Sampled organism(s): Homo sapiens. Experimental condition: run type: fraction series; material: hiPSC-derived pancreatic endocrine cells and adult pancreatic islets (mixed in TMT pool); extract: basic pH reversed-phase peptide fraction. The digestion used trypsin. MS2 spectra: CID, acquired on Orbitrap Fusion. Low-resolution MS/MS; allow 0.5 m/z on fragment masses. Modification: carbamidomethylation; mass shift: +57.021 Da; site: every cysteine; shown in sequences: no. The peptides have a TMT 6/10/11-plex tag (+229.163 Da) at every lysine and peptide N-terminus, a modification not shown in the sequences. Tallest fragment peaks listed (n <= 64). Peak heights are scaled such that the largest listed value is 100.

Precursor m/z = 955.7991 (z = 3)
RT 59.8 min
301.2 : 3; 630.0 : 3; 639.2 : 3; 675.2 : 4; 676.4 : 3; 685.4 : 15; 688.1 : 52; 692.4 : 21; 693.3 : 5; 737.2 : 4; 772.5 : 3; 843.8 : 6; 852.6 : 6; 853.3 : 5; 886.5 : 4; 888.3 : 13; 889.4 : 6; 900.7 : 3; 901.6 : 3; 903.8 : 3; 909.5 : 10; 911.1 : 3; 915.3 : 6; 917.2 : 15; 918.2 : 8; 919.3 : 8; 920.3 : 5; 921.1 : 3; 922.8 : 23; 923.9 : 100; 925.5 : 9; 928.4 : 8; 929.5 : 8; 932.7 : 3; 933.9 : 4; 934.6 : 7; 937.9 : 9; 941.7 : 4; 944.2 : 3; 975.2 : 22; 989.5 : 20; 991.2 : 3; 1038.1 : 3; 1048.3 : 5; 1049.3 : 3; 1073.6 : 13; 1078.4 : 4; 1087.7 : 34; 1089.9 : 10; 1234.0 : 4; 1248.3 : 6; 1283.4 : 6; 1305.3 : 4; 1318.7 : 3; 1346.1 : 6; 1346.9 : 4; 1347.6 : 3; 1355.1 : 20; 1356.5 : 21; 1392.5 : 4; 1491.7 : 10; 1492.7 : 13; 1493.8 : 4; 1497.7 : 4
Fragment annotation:
m/z 301.2: b(1)
m/z 688.1: b(10)^2+ or b(4)
m/z 692.4: y(6)
m/z 693.3: y(6) M+1
m/z 888.3: y(8)
m/z 889.4: y(8) M+1
m/z 909.5: b(15)^2+
m/z 917.2: b(6)
m/z 918.2: b(6) M+1
m/z 975.2: y(18)^2+
m/z 989.5: b(16)^2+
m/z 1038.1: b(17)^2+
m/z 1073.6: b(7)
m/z 1087.7: b(18)^2+
m/z 1089.9: y(20)^2+
m/z 1346.1: b(23)^2+
m/z 1356.5: b(10)-H2O
m/z 1392.5: y(13)
m/z 1491.7: y(14)
Top hit: AVCQNDRGEDVSGSLCPVPPPPER [99%]
PTMs: only the fixed ones; Formula: C116[13C]4H194N35[15N]O41S2; Error: +0.2 ppm; Cleavages seen: 11 of 23; Organism: Homo sapiens; Residues whose order the peaks leave open: V2-Q4, N5-D6, G8-D10, S12-L15, P19-E23